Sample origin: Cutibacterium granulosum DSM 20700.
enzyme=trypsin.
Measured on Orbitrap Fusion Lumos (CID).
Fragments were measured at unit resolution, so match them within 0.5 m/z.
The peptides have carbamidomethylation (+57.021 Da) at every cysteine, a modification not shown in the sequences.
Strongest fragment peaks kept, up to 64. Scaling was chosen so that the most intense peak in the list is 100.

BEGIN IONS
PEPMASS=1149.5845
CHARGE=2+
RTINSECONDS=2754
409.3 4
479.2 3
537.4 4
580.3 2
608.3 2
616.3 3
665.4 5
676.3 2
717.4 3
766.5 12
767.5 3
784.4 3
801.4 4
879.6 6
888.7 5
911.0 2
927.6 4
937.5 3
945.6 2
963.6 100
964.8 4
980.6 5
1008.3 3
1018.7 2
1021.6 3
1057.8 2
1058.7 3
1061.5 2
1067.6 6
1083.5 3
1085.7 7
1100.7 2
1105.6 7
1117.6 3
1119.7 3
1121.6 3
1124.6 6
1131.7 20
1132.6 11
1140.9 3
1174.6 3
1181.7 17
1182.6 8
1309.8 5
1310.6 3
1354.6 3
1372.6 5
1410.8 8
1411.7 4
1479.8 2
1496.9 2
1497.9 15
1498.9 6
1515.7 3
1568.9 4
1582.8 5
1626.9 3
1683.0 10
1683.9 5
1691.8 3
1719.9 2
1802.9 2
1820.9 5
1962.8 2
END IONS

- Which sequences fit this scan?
  ALVSNMGGASTQGGSTLTQQYVK (confidence 90%)

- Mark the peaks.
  {"y(8)-NH3": 963.6, "y(11)": 1181.7, "y(14)": 1497.9, "y(6)": 766.5, "y(17)": 1683.0, "y(13)": 1410.8, "y(11) isotope": 1182.6, "y(10)": 1124.6, "y(7)": 879.6, "y(9)": 1067.6, "y(14) isotope": 1498.9, "y(8)": 980.6, "y(5)": 665.4, "y(12)": 1309.8, "y(17) isotope": 1683.9, "b(9)": 801.4, "y(13) isotope": 1411.7, "y(15)": 1568.9, "y(8)-NH3 isotope": 964.8, "y(4)": 537.4, "y(3)": 409.3, "y(20)(2+)": 1008.3, "y(6) isotope": 767.5, "b(9)-NH3": 784.4, "b(6)": 616.3, "b(12)": 1117.6, "y(12) isotope": 1310.6, "b(13)": 1174.6, "b(17)-NH3": 1515.7, "y(14)-H2O": 1479.8, "b(12)-NH3": 1100.7, "y(21)(2+)": 1057.8}

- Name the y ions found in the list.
  y3, y4, y5, y6, y7, y8, y9, y10, y11, y12, y13, y14, y15, y17, y20 and y21.